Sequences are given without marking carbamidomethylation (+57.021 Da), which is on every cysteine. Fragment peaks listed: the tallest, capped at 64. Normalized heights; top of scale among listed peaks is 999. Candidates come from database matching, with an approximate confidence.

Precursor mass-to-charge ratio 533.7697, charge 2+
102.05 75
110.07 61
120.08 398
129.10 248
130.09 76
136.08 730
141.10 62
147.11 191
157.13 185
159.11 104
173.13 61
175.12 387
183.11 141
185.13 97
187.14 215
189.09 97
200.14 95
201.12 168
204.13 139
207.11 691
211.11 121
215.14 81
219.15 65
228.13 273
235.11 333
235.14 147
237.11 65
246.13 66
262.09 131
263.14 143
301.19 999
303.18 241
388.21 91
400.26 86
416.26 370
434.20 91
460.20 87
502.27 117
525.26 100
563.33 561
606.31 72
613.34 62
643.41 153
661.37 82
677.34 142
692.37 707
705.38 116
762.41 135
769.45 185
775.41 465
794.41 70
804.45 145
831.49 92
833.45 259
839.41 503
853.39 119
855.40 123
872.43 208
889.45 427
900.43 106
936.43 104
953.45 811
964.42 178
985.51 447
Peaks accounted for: y(1)+ +R 175.12 | y(2)+ +Q 303.18 | y(3)+ +L 416.26 | y(4)+ +F 563.33 | y(5)+ +E 692.37 | y(6)+ +M(ox) 839.41 | y(7)+ +N 953.45 | b(2)+ +IN 228.13 | y(6)-CH4SO+ 775.41 | y(7)-CH4SO+ 889.45 | y(7)-NH3+ 936.43 | b(2)-NH3+ 211.11 | a(2)+ 200.14 | precursor-NH3++ 525.26 | E immonium 102.05 | F immonium 120.08
Best hit: INM(ox)EFLQR
Confidence in the match: 99%
Competing matches: none close
Modified residues: oxidation on M3
Elemental formula: C46H75N13O14S
Explained intensity: 40%
Bond coverage: 7 of 7

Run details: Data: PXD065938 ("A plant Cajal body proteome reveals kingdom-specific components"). Species of origin: Nicotiana benthamiana. The proteins had been digested by trypsin. Processing: isotope clusters collapsed and converted to charge 1; other peaks left as measured.